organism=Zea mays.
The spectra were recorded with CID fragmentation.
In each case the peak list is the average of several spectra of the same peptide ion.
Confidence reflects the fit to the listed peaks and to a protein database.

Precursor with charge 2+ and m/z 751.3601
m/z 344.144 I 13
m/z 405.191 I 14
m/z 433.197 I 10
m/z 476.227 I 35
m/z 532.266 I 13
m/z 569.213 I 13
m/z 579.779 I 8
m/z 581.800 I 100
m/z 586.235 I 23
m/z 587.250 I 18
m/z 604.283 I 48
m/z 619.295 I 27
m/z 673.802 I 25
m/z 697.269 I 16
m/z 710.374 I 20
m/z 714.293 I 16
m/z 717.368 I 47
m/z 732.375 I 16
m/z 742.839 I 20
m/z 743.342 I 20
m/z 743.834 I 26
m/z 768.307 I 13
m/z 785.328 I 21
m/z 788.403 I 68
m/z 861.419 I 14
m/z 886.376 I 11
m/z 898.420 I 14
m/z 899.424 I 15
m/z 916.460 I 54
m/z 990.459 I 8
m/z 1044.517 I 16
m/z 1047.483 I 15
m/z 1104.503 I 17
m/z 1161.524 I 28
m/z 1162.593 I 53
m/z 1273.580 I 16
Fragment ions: y3 at 405.191; y4 at 476.227; y5 at 604.283; y6 at 717.368; y7 at 788.403; y8 at 916.460; y9 at 1044.517; y10++ at 579.779; y11 at 1273.580; b3 at 344.144; b5 at 586.235; b6 at 714.293; b7 at 785.328; b8 at 898.420; y5-NH3 at 587.250; y8-NH3 at 899.424; b5-NH3 at 569.213; b6-NH3 at 697.269; b7-NH3 at 768.307; precursor-NH3++ at 742.839; precursor-NH3++ isotope at 743.342; precursor-NH3++ 2nd isotope at 743.834
Ranked matches:
1) DIDNQQALQAEEK | 0.99
Modifications: none; Molecular formula: C61H100N18O26; Explained intensity: 60%; Cleavages seen: 9 of 12